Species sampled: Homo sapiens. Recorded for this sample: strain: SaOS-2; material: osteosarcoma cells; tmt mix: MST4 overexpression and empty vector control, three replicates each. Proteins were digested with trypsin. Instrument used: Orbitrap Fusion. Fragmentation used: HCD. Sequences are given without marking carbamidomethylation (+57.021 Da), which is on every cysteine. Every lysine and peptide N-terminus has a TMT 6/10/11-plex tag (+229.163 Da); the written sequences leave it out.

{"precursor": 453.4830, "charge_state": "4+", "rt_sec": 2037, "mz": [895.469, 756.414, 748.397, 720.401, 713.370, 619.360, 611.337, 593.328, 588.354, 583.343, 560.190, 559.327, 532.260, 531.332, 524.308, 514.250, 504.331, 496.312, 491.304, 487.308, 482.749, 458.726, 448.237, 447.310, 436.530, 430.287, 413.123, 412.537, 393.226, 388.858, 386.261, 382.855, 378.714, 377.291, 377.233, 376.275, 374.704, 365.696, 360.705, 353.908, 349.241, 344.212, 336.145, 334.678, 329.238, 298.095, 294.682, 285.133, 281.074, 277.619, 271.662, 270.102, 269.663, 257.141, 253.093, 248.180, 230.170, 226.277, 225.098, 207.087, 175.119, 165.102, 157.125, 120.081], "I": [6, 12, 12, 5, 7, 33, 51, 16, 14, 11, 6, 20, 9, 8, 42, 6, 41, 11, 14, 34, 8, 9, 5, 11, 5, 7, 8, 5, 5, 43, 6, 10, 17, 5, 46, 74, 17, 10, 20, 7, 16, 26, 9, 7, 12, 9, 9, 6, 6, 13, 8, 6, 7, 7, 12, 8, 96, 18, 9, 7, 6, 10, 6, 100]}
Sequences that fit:
1. FFSHFCHDQK (prob. 99%)
Modifications: only the fixed ones
Elemental formula: C78[13C]8H121N19[15N]2O20S
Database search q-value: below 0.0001
From protein: Leucine--tRNA ligase, mitochondrial (LARS2, Q15031)
Protein positions: 573-582
Organism: Homo sapiens
Measured neutral mass: 1809.903 Da
Assigned peaks:
120.081 → imm. F
207.087 → int SH-H2O
225.098 → int SH
230.170 → whole tag
253.093 → int HD
257.141 → int HF-CO
270.102 → int CH-CO
285.133 → int HF
298.095 → int CH
349.241 → a1
365.696 → b4-H2O++
374.704 → b4++
376.275 → y1
377.233 → b1
378.714 → y4++
413.123 → int CHD
436.530 → b8+++
448.237 → b5++
458.726 → y5++
487.308 → y2-NH3
496.312 → a2
504.331 → y2
524.308 → b2
532.260 → y6++
560.190 → int FCHD
583.343 → a3
593.328 → b3-H2O
611.337 → b3
619.360 → y3
720.401 → a4
748.397 → b4
756.414 → y4
895.469 → b5